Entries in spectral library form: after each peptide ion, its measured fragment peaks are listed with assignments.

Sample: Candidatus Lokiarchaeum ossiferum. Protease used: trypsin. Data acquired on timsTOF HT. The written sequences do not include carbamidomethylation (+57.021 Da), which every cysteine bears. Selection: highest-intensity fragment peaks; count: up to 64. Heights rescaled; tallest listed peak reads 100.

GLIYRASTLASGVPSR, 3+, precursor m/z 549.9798
277.152 3 [IY internal]
342.176 13 [y3-NH3]
355.283 3
359.202 32 [y3]
372.213 4 [b7-H2O++]
381.223 3 [b7++]
383.275 3
385.221 4
405.236 3
413.730 5
419.181 3
419.213 4
431.758 3
433.243 3
456.274 7
458.273 4 [y4]
476.214 4
479.270 3
488.258 3
506.234 3
515.295 28 [y5]
547.339 4
554.330 3
560.962 3
584.313 5 [y6-H2O]
585.294 3 [y6-NH3]
595.825 3 [b12++]
602.327 94 [y6]
603.319 4
603.347 32
603.375 3
604.362 7
605.902 3
651.058 3
653.734 3
655.333 5
655.350 16 [y7-H2O]
673.345 6
673.364 100 [y7]
674.397 19 [b6]
711.373 3
726.345 3
733.439 5 [a7]
743.419 29 [b7-H2O]
761.429 31 [b7]
761.458 3
762.369 3
762.400 4
763.435 4
784.401 3
786.446 17 [y8]
818.446 14
834.484 19 [a8]
844.465 38 [b8-H2O]
844.491 3
862.480 55 [b8]
864.457 3
864.474 5
887.495 4 [y9]
947.569 3 [a9]
949.578 5
975.561 17 [b9]
976.588 3
1046.600 3 [b10]
Certainty: 0.99